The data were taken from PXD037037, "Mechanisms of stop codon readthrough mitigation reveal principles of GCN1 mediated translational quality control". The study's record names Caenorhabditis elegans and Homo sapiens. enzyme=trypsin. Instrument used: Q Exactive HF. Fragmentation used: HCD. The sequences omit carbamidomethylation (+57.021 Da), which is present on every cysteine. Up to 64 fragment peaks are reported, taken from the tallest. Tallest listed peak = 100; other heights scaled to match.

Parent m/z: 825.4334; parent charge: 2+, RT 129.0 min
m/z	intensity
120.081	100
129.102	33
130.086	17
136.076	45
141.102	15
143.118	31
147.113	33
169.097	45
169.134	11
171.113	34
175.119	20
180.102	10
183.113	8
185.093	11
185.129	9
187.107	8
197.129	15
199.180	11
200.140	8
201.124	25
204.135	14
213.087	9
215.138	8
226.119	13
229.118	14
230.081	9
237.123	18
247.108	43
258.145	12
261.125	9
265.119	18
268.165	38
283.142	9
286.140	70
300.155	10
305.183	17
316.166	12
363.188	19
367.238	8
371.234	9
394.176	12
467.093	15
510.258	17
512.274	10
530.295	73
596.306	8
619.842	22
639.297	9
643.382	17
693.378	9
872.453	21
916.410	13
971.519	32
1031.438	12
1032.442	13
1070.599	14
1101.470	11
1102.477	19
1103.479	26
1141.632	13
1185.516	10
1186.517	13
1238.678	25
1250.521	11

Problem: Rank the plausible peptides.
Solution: YTFPAVVNDLPQTGK
Confidence: 0.99

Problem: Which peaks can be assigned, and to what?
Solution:
y1 147.113
y2 204.135
y3 305.183
y5 530.295
y6 643.382
y8 872.453
y9 971.519
y11 1141.632
y12 1238.678
y12^2+ 619.842
y13^2+ 693.378
b2 265.119
y1-H2O 129.102
y1-NH3 130.086
y2-NH3 187.107
b2-H2O 247.108
b3-H2O 394.176
a2 237.123
int PA-CO 141.102
int PA 169.097
int DL-CO 201.124
int PQ 226.119
int DL 229.118
int PAV 268.165
int FPA 316.166
int PAVVND 596.306
imm(F) 120.081
imm(Y) 136.076
Probable second peptide in the scan: VADLM(+15.99)ADFEEFSEK, charge 2, m/z 823.87; its peaks: b2 171.113, b3 286.140, y3 363.188, y4 510.258, y5 639.297, y9 1101.470